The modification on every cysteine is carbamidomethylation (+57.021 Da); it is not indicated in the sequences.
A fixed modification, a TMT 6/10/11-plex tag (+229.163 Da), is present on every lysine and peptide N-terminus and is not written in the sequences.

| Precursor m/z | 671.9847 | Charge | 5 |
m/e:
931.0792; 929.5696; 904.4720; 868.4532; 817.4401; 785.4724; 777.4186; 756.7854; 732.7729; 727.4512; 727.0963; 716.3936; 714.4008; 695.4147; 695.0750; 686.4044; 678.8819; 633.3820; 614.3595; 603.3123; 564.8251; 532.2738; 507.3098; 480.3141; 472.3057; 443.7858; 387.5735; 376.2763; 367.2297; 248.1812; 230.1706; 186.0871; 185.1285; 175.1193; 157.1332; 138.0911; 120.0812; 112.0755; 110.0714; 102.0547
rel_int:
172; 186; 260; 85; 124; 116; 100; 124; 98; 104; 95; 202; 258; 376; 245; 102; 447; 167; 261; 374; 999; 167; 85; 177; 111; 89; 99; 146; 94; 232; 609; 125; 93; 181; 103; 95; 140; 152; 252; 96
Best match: KGGPSAGDVEAIKNAIANASTLAEVER 0.99
Mods: only the fixed ones
Molecular formula: C136[13C]12H250N37[15N]3O47
Calculated monoisotopic mass: 3354.8716 Da
Precursor error: +4.6 ppm
Matched intensity: 68%
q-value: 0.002
Taxon: Mus musculus
Observed mass: 3354.887 Da
Fragment ions:
mz,ion
102.05,imm. E
157.13,int. AI-CO
175.12,y1
185.13,int. AI
186.09,int. NA
230.17,cleaved tag
472.31,int. KN
507.31,b7++
532.27,y4
564.83,b8++
603.31,y5
614.36,b9++
633.38,b13+++
678.88,b10++
695.08,b15+++
695.41,b15+++ iso1
714.40,b11++
716.39,y6
732.77,b16+++
817.44,y7
904.47,y8

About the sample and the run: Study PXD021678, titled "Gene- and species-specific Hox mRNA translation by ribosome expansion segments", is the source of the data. The biological material was derived from Mus musculus. Recorded for this sample: strain: C3H/10T1/2; material: cell lysate; extract: 4xS1m aptamer RNA pulldown, RNase A eluate. The digestion used trypsin. Run on LTQ Orbitrap Elite, fragmented with HCD.